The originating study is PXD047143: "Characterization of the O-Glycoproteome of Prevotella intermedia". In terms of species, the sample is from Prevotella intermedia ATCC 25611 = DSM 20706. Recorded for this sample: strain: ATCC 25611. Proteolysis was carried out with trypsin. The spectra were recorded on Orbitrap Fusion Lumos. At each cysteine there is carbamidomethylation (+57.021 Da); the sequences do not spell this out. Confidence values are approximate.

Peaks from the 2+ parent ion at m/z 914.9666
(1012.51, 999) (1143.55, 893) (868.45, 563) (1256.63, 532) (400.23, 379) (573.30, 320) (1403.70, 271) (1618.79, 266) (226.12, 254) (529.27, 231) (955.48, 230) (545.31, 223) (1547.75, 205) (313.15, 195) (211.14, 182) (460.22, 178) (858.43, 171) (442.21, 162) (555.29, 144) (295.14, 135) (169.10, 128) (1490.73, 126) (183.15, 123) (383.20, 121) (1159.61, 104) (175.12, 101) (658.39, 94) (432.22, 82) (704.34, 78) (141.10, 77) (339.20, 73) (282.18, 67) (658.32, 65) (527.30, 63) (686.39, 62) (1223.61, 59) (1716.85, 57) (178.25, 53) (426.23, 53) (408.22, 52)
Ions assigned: 175.12 y1 +R, 400.23 y3 +PQ, 529.27 y4 +E, 658.32 y5 +E, 868.45 y7 +PL, 955.48 y8 +S, 1012.51 y9 +G, 1143.55 y10 +M, 1256.63 y11 +L, 1403.70 y12 +F, 1490.73 y13 +S, 1547.75 y14 +G, 1618.79 y15 +A, 858.43 y16^2 +P, 211.14 b2 +IP, 282.18 b3 +A, 339.20 b4 +G, 426.23 b5 +S, 573.30 b6 +F, 686.39 b7 +L, 383.20 y3-NH3, 408.22 b5-H2O, 555.29 b6-H2O, 183.15 a2, 545.31 a6, 658.39 a7, 141.10 internal PA-CO, 169.10 internal PA, 226.12 internal PQ, 313.15 internal PAGS, 460.22 internal PAGSF
Plausible peptides:
#1 IPAGSFLMGSPLEEPQR - 0.99
PTMs: none
Elemental formula: C81H129N21O25S
Explained intensity: 90%
Bond coverage: 14 of 16
Order taken from the database: P11-L12, P15-Q16